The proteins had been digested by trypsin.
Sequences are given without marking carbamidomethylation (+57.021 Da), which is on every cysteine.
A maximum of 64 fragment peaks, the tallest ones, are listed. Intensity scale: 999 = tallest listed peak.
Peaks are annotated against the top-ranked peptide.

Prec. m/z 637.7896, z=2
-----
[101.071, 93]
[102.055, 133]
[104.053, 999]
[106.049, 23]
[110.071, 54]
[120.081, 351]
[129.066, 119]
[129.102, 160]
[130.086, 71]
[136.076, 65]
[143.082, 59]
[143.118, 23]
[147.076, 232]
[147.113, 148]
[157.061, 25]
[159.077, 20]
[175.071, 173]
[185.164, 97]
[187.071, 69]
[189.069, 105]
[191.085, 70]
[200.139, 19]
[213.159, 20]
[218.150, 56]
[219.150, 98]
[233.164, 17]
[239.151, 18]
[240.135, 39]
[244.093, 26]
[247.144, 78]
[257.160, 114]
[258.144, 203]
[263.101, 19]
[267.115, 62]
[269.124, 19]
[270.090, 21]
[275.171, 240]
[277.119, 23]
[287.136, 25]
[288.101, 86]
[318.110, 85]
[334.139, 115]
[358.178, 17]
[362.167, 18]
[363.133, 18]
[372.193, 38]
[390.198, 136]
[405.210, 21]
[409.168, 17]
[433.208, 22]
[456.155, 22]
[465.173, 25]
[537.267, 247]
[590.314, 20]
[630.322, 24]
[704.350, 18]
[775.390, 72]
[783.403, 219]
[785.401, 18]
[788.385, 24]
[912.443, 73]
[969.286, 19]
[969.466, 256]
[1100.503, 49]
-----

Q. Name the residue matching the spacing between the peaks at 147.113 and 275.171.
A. The residue mass of glutamine (Q) is 128.059, which matches the gap of 128.058.

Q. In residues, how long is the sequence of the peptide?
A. The peptide has 11 residues.

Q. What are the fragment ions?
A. 147.11 [y1]; 275.17 [y2]; 390.20 [y3]; 537.27 [y4]; 783.40 [y6]; 912.44 [y7]; 969.47 [y8]; 1100.50 [y9]; 175.07 [b2]; 363.13 [b4]; 129.10 [y1-H2O]; 130.09 [y1-NH3]; 257.16 [y2-H2O]; 258.14 [y2-NH3]; 157.06 [b2-H2O]; 288.10 [b3-H2O]; 147.08 [a2]; 159.08 [internal-GE-CO]; 187.07 [internal-GE]; 189.07 [internal-MG]; 219.15 [internal-FV-CO]; 244.09 [internal-DQ]; 247.14 [internal-FV]; 263.10 [internal-FD]; 277.12 [internal-EF]; 318.11 [internal-MGE]; 334.14 [internal-GEF]; 433.21 [internal-GEFV]; 101.07 [immonium Q]; 102.06 [immonium E]; 104.05 [immonium M]; 120.08 [immonium F]

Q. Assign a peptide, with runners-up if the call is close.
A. SSMGEFVFDQK (very strong, 99%)